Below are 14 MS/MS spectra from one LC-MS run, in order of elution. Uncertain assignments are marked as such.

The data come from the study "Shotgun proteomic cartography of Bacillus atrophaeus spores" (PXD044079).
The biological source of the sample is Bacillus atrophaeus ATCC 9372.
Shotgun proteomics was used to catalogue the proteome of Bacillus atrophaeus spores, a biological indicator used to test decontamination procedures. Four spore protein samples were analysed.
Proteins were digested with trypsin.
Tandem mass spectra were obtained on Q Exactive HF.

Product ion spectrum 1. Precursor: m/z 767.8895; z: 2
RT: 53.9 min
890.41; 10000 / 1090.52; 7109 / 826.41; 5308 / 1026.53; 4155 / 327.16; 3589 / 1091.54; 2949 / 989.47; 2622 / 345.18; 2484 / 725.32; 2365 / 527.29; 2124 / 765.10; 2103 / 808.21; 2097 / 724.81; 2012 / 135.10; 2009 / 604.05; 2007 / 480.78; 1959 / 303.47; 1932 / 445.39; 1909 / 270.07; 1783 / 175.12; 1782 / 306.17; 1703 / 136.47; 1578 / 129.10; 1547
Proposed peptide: SGSIVTVGSNAAAM(ox)PR with an M+1 precursor (prob. 90%)
Fragment ions: 175.12 -> y1; 327.16 -> b4-H2O; 345.18 -> b4; 527.29 -> b6-H2O; 826.41 -> y9-CH4SO; 890.41 -> y9; 989.47 -> y10; 1026.53 -> b12-H2O; 1090.52 -> y11

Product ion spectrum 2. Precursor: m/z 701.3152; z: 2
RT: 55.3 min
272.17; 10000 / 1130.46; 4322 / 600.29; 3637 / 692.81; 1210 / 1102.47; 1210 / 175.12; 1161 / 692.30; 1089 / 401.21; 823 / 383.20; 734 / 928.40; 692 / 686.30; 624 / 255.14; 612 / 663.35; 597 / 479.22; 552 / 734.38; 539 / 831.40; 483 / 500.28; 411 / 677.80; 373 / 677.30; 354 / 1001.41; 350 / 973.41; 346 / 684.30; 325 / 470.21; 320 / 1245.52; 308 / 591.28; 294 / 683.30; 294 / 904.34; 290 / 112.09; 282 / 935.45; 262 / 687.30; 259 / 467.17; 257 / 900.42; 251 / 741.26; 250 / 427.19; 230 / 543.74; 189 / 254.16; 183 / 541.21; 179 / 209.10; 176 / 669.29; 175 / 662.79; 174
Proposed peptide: SDIESNAYVEPR with a sodium ion in place of a proton (+21.982 Da); the site is not settled (prob. 90%)
Fragment ions: 112.09 -> R-NH3 immonium; 175.12 -> y1; 254.16 -> y2-H2O; 255.14 -> y2-NH3; 272.17 -> y2; 383.20 -> y3-H2O; 401.21 -> y3; 467.17 -> b4; 500.28 -> y4; 543.74 -> y9++; 591.28 -> y10-H2O++; 600.29 -> y10++; 663.35 -> y5; 692.30 -> precursor-H2O++; 692.81 -> precursor-NH3++; 734.38 -> y6; 831.40 -> y7-NH3; 935.45 -> y8; 1001.41 -> b9; 1102.47 -> a10; 1130.46 -> b10

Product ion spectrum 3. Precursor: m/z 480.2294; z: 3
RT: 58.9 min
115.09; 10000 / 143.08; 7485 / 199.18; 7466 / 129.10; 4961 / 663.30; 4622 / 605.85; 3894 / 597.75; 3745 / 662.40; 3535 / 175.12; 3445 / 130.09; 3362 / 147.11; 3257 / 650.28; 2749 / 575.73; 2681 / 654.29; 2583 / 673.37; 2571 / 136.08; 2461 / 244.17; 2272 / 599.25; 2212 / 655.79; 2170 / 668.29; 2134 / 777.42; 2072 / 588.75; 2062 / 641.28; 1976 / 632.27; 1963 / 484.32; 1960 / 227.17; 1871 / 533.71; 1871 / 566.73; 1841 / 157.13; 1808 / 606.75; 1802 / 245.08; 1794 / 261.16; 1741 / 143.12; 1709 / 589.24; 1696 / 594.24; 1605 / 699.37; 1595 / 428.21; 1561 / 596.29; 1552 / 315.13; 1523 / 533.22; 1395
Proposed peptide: LLEQEPITTDGGK and a calcium ion in place of two protons (+37.947 Da), position not fixed by the fragments (prob. 40%) or something unlisted (prob. 60%)
Fragment ions: 129.10 -> y1-H2O; 130.09 -> y1-NH3; 147.11 -> y1; 199.18 -> a2; 227.17 -> b2; 261.16 -> y3; 533.22 -> y10-H2O++; 597.75 -> y11-H2O++; 606.75 -> y11++; 654.29 -> y12-H2O++; 663.30 -> y12++

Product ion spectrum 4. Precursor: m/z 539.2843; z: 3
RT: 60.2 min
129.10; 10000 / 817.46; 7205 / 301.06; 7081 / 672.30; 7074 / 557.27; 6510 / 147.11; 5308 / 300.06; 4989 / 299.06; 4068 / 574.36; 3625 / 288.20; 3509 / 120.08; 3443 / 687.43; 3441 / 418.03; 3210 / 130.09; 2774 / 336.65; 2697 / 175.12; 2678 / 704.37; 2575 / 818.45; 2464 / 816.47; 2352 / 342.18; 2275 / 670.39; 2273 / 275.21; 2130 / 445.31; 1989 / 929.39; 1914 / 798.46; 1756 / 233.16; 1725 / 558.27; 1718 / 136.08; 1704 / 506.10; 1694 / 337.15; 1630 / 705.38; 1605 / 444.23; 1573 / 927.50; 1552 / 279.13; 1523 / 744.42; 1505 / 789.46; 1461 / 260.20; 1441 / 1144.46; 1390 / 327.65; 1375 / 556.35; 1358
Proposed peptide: M(ox)IVTND(-h2o)QELEGLKK (prob. 55%) or M(ox)IVT(-h2o)NDQELEGLKK (prob. 25%) or something unlisted (prob. 20%)
The site of the modification is ambiguous.
Fragment ions (top candidate): 129.10 -> y1-H2O; 130.09 -> y1-NH3; 147.11 -> y1; 275.21 -> y2; 342.18 -> b3-H2O; 445.31 -> y4; 556.35 -> y5-H2O; 557.27 -> b5-H2O; 558.27 -> b5-NH3; 574.36 -> y5; 672.30 -> b6; 687.43 -> y6; 798.46 -> y7-H2O; 816.47 -> y7; 927.50 -> y8-NH3; 929.39 -> b8

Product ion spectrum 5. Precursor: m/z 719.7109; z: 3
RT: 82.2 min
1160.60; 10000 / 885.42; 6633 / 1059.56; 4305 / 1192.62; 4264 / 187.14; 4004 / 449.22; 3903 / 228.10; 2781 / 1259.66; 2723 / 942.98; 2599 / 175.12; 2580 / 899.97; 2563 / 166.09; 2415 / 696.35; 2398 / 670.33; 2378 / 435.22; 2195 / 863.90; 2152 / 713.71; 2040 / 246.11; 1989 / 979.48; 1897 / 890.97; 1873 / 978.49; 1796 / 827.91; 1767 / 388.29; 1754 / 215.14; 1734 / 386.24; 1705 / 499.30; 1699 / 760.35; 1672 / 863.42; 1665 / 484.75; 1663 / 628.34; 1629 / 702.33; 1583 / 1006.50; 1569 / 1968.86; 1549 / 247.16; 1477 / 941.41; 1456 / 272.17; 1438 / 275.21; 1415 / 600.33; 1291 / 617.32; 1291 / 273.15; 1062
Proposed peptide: SGKIDGMAHVTGGGFIENLPR with an M+1 precursor (prob. 90%)
Fragment ions: 175.12 -> y1; 272.17 -> y2; 273.15 -> b3; 386.24 -> b4; 449.22 -> b9++; 499.30 -> y4; 628.34 -> y5; 760.35 -> b8; 942.98 -> b19++; 979.48 -> b10-NH3; 1059.56 -> y10; 1160.60 -> y11; 1259.66 -> y12

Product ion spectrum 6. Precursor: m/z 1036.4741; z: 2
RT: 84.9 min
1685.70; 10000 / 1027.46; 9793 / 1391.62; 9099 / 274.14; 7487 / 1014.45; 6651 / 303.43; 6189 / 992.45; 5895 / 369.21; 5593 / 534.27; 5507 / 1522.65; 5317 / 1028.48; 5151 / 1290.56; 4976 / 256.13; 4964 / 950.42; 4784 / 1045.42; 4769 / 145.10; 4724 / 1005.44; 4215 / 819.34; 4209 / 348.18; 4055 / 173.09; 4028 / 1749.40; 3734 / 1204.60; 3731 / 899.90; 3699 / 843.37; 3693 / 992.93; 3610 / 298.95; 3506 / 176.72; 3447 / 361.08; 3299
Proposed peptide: TATIYMTFENSKEWNSK with a sodium ion in place of a proton (+21.982 Da) (unlocalised) (prob. 90%)
Fragment ions: 145.10 -> a2; 173.09 -> b2; 256.13 -> b3-H2O; 274.14 -> b3; 348.18 -> y3; 369.21 -> b4-H2O; 534.27 -> y4; 843.37 -> y13++; 899.90 -> y14++; 950.42 -> y15++; 1014.45 -> y8; 1027.46 -> precursor-H2O++; 1290.56 -> y10; 1391.62 -> y11; 1522.65 -> y12; 1685.70 -> y13

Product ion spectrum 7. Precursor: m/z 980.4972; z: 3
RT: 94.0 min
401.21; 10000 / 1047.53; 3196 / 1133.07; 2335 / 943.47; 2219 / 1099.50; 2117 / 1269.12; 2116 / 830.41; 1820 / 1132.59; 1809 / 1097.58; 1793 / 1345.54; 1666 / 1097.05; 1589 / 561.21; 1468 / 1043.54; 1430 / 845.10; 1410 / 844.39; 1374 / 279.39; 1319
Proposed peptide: TGETGDIAVHLSTPALFKEYYKDPER with an M+2 precursor (prob. 60%) or something unlisted (prob. 40%)
Fragment ions: 401.21 -> y3; 561.21 -> b6; 844.39 -> b9; 1047.53 -> y17++; 1097.05 -> y18++; 1099.50 -> y8; 1132.59 -> y19++; 1269.12 -> b23++

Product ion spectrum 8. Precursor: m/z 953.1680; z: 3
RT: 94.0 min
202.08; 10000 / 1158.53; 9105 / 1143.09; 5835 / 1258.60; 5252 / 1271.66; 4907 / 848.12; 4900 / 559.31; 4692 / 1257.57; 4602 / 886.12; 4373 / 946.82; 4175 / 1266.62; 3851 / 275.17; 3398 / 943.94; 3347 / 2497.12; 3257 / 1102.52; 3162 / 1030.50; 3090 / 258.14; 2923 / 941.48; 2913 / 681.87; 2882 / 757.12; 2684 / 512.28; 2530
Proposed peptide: SNLGSLSHELLDVEMLKEKN(deam)ETIQK with an M+1 precursor (prob. 85%) or something unlisted (prob. 15%)
Fragment ions: 202.08 -> b2; 258.14 -> y2-NH3; 275.17 -> y2; 681.87 -> y11++; 946.82 -> precursor-H2O+++; 1143.09 -> y19++; 1266.62 -> b12; 1271.66 -> y22++

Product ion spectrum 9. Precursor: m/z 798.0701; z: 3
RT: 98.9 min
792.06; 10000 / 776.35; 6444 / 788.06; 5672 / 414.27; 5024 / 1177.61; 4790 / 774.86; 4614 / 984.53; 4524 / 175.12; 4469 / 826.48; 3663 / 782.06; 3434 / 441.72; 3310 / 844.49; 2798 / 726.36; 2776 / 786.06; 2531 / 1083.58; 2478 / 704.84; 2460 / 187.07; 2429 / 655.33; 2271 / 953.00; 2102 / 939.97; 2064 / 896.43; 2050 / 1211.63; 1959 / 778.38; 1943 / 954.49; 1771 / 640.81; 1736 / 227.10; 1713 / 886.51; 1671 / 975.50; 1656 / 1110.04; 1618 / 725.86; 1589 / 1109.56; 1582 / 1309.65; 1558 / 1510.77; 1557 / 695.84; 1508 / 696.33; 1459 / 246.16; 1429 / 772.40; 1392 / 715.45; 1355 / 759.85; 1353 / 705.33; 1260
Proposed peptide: RFQPIQVDQPSVDESVQILR + a calcium ion in place of two protons (+37.947 Da) (site open) (prob. 40%) or something unlisted (prob. 60%)
Fragment ions: 175.12 -> y1; 640.81 -> y11++; 695.84 -> y12-H2O++; 696.33 -> y12-NH3++; 704.84 -> y12++; 715.45 -> y6; 774.86 -> b13++; 792.06 -> precursor-H2O+++; 826.48 -> y7-H2O; 844.49 -> y7; 984.53 -> b8; 1109.56 -> b19++; 1110.04 -> y19-NH3++

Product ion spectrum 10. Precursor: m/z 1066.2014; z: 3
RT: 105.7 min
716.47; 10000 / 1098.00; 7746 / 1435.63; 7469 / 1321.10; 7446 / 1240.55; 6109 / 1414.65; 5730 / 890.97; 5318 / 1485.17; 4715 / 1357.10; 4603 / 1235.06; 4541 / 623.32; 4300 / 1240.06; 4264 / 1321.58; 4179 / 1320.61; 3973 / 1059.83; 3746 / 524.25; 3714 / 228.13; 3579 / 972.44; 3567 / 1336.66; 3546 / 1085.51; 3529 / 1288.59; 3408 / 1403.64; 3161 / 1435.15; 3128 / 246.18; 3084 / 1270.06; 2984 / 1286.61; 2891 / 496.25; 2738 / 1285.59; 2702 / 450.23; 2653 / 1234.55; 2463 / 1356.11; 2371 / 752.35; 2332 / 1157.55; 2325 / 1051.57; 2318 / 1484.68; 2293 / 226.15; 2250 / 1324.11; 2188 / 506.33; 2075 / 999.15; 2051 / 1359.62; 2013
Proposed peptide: TVEGHVEGYIAEEPKGENGFGYDPIFIVK with an M+2 precursor (prob. 85%) or something unlisted (prob. 15%)
Fragment ions: 246.18 -> y2; 496.25 -> a5; 506.33 -> y4; 524.25 -> b5; 623.32 -> b6; 716.47 -> y6; 752.35 -> b7; 890.97 -> y16++; 972.44 -> b9; 1051.57 -> y9; 1085.51 -> b10; 1240.06 -> b23++; 1285.59 -> b12; 1286.61 -> y23++; 1288.59 -> b24++; 1414.65 -> b13

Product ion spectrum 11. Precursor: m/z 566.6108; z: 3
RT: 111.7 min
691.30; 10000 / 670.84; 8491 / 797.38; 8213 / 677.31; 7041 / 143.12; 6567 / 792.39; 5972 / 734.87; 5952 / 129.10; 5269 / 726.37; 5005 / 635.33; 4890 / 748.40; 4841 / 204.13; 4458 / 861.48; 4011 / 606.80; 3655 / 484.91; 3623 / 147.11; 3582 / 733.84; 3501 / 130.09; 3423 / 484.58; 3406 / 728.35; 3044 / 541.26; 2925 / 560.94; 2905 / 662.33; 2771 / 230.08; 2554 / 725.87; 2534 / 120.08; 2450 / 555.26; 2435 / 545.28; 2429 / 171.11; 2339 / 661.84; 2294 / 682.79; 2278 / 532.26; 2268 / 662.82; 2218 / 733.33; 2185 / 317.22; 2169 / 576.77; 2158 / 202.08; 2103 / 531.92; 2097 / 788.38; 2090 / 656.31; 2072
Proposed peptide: NDQAAVFALGGLGEIGK, carrying a calcium ion in place of two protons (+37.947 Da) at an undetermined site (prob. 40%) or something unlisted (prob. 60%)
Fragment ions: 120.08 -> F immonium; 129.10 -> y1-H2O; 130.09 -> y1-NH3; 143.12 -> internal AV-CO; 147.11 -> y1; 171.11 -> internal AV; 202.08 -> a2; 204.13 -> y2; 230.08 -> b2; 317.22 -> y3; 560.94 -> precursor-NH3+++; 635.33 -> y13++; 661.84 -> y14-H2O++; 662.33 -> y14-NH3++; 670.84 -> y14++; 725.87 -> y15-H2O++; 726.37 -> y15-NH3++; 734.87 -> y15++; 792.39 -> y16++

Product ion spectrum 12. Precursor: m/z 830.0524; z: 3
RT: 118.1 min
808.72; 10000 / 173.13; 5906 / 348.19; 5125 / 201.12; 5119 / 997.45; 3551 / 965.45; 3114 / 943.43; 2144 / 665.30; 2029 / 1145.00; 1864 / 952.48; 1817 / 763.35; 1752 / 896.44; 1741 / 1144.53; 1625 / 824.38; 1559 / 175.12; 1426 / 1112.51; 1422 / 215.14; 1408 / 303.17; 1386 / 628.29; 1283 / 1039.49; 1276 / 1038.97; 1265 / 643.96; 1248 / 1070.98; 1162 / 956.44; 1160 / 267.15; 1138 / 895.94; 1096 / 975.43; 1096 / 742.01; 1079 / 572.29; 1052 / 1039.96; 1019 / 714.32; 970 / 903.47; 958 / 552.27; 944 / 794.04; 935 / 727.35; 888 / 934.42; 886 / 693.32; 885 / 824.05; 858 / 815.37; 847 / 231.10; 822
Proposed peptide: SLFFPQISILGTSM(ox)GSSEEFTR plus a calcium ion in place of two protons (+37.947 Da), site not determined (prob. 40%) or something unlisted (prob. 60%)
Fragment ions: 173.13 -> a2; 175.12 -> y1; 201.12 -> b2; 348.19 -> b3; 552.27 -> y4; 714.32 -> y19+++; 808.72 -> precursor-CH4SO+++; 824.05 -> precursor-H2O+++; 824.38 -> precursor-NH3+++; 903.47 -> b8-NH3; 965.45 -> y18-CH4SO++; 997.45 -> y18++; 1038.97 -> y19-CH4SO++; 1070.98 -> y19++

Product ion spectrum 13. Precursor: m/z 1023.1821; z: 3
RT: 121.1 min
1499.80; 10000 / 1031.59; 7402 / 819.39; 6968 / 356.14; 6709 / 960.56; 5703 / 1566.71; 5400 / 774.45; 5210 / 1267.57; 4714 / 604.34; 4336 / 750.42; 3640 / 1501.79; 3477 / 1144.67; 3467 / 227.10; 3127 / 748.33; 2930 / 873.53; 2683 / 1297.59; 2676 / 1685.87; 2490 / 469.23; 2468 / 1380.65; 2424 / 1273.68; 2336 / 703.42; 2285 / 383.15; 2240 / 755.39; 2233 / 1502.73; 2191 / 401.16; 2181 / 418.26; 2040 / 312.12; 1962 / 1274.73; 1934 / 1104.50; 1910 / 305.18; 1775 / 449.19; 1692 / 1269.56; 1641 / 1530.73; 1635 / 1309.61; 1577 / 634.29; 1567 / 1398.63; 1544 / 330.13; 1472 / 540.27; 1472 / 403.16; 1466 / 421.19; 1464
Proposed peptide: KDVESM(ox)IPMGYIGEPEEIASVAVWLASK with an M+2 precursor (prob. 99%)
Fragment ions: 227.10 -> b2-NH3; 305.18 -> y3; 356.14 -> internal EPE; 418.26 -> y4; 449.19 -> internal PMGY; 469.23 -> internal PEEI; 540.27 -> internal PEEIA; 604.34 -> y5; 634.29 -> b11++; 703.42 -> y6; 750.42 -> y14++; 755.39 -> b7-CH4SO; 774.45 -> y7; 819.39 -> b7; 873.53 -> y8; 960.56 -> y9; 1031.59 -> y10; 1104.50 -> b10; 1144.67 -> y11; 1267.57 -> b11; 1380.65 -> b12; 1499.80 -> y14; 1566.71 -> b14; 1685.87 -> y16

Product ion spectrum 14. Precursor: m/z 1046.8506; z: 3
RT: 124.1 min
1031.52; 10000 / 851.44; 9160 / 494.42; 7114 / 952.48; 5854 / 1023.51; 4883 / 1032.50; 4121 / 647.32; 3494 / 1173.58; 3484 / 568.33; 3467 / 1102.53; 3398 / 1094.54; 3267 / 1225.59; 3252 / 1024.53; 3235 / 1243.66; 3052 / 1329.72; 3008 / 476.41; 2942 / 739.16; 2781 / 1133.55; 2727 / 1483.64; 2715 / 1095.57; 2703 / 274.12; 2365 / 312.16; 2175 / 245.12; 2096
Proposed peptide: QMPVHILAEAAYSIEEEMAATPADFFVR with an M+2 precursor (prob. 60%) or something unlisted (prob. 40%)
Fragment ions: 568.33 -> y4; 851.44 -> y7; 952.48 -> y8; 1023.51 -> y9; 1094.54 -> y10; 1225.59 -> y11